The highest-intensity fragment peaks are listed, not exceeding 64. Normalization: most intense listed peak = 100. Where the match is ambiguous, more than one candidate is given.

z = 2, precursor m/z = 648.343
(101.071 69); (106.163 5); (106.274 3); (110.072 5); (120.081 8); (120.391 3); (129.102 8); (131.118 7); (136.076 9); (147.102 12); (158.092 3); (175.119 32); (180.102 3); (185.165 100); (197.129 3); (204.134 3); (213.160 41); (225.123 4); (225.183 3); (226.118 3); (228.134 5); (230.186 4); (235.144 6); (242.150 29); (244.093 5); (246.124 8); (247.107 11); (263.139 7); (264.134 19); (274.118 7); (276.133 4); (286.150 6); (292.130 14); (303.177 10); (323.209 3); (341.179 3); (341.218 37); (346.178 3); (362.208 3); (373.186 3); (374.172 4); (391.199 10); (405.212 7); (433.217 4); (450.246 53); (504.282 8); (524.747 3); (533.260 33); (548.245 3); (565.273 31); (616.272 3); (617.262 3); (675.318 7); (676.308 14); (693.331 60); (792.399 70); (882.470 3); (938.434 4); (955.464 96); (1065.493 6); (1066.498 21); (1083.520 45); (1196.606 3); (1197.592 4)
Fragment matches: 175.119 [y1], 303.177 [y2], 450.246 [y3], 565.273 [y4], 693.331 [y5], 792.399 [y6], 955.464 [y7], 1083.520 [y8], 1196.606 [y9], 213.160 [b2], 341.218 [b3], 504.282 [b4], 158.092 [y1-NH3], 286.150 [y2-NH3], 433.217 [y3-NH3], 548.245 [y4-NH3], 675.318 [y5-H2O], 676.308 [y5-NH3], 938.434 [y7-NH3], 1066.498 [y8-NH3], 533.260 [y8-H2O²⁺], 323.209 [b3-H2O], 185.165 [a2], 228.134 [internal-VQ], 235.144 [internal-YV-CO], 242.150 [internal-LQ], 244.093 [internal-QD], 263.139 [internal-YV], 264.134 [internal-QY-CO], 276.133 [internal-FQ], 292.130 [internal-QY], 391.199 [internal-QYV], 405.212 [internal-LQY], 101.071 [immonium Q], 120.081 [immonium F], 136.076 [immonium Y]
Interpretation: VLQYVQDFQR
Probability: 99%
Could also be: none close
Modifications: none
Formula: C59H90N16O17
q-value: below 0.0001

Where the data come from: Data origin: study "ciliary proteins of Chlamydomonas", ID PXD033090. Species: Chlamydomonas reinhardtii. Experimental condition: strain: 21gr (CC-1690, mt+); genotype: wild type; material: cilia. Protease: trypsin. The measurements used Q Exactive HF as the mass spectrometer and HCD for fragmentation.